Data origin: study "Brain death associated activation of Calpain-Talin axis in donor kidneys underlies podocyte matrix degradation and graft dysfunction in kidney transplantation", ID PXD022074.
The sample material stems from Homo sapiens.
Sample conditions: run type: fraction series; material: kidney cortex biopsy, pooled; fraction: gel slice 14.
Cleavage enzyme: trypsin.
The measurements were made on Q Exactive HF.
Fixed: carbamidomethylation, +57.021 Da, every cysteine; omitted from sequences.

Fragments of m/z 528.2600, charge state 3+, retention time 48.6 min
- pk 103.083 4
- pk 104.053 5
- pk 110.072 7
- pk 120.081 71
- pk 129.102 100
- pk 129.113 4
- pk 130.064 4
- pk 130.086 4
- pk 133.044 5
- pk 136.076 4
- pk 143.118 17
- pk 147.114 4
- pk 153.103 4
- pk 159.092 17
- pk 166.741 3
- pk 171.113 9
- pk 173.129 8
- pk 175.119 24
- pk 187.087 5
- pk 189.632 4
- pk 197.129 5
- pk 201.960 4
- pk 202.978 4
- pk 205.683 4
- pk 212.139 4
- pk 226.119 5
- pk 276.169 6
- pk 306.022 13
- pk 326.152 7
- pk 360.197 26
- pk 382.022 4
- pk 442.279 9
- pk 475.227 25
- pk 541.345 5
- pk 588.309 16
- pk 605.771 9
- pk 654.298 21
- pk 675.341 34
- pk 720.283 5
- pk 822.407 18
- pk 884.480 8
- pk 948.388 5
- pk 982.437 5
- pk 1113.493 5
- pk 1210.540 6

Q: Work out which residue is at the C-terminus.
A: Arginine, symbol R.

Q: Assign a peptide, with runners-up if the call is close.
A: FKPPMCFSLDNAR
Match confidence: 0.90

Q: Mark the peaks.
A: imm(F) at 120.081; y6 at 675.341; y3 at 360.197; y4 at 475.227; y1 at 175.119; y11++ at 654.298; y7 at 822.407; y5 at 588.309; y10++ at 605.771; internal PPM at 326.152; y10 at 1210.540; b2 at 276.169; y9 at 1113.493; internal PPMCFS at 720.283; imm(C(cam)) at 133.044; y8 at 982.437; imm(M) at 104.053; imm(R) at 129.113

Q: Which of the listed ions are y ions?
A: y1, y3, y4, y5, y6, y7, y8, y9, y10 and y11.

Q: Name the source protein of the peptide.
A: 5-phosphohydroxy-L-lysine phospho-lyase (PHYKPL, Q8IUZ5), residues 411 to 423.

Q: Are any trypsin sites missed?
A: None were missed.

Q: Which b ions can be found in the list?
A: b2.